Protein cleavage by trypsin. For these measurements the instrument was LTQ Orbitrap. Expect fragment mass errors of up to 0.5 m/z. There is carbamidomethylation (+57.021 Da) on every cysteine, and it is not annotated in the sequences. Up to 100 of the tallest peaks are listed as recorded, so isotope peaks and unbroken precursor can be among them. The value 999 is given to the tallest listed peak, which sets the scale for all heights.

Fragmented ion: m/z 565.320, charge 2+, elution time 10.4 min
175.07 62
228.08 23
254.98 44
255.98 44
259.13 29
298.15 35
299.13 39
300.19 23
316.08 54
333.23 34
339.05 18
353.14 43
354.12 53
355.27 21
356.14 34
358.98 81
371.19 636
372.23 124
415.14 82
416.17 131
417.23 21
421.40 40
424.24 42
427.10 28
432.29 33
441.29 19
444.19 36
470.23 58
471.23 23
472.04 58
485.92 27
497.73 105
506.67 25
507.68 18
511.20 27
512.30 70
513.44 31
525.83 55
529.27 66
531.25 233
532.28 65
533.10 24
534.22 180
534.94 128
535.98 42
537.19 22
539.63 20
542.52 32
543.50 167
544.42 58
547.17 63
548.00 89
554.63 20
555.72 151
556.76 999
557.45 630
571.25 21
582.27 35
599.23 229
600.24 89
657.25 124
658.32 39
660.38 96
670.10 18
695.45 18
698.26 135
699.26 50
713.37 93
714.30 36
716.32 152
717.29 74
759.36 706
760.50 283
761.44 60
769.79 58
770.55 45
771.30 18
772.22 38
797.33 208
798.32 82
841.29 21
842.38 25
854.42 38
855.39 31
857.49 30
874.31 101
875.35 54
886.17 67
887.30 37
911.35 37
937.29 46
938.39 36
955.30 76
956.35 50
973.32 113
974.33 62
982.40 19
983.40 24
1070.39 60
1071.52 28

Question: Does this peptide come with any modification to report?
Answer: The answer is no.

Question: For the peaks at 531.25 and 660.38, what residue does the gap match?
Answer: Taking the difference yields 129.13, in agreement with glutamate (E), residue mass 129.04.

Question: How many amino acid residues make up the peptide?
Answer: Length: 10 residues.

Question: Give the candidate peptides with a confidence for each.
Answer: RVDVEVVGTR, confident

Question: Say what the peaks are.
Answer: y(1) +R 175.07 | y(3) +GT 333.23 | y(4) +V 432.29 | y(5) +V 531.25 | y(6) +E 660.38 | y(7) +V 759.36 | y(8) +D 874.31 | y(9) +V 973.32 | b(3) +RVD 371.19 | b(4) +V 470.23 | b(5) +E 599.23 | b(6) +V 698.26 | b(7) +V 797.33 | b(8) +G 854.42 | y(3)-NH3 316.08 | y(4)-NH3 415.14 | b(3)-H2O 353.14 | b(3)-NH3 354.12 | b(5)-NH3 582.27 | a(2) 228.08 | a(5) 571.25 | b(3) isotope 372.23 | b(4) isotope 471.23 | y(5) isotope 532.28 | b(5) isotope 600.24 | b(6) isotope 699.26 | y(7) isotope 760.50 | b(7) isotope 798.32 | y(8) isotope 875.35 | y(9) isotope 974.33

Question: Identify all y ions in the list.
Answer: y1, y3, y4, y5, y6, y7, y8 and y9.

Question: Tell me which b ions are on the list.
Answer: b3, b4, b5, b6, b7 and b8.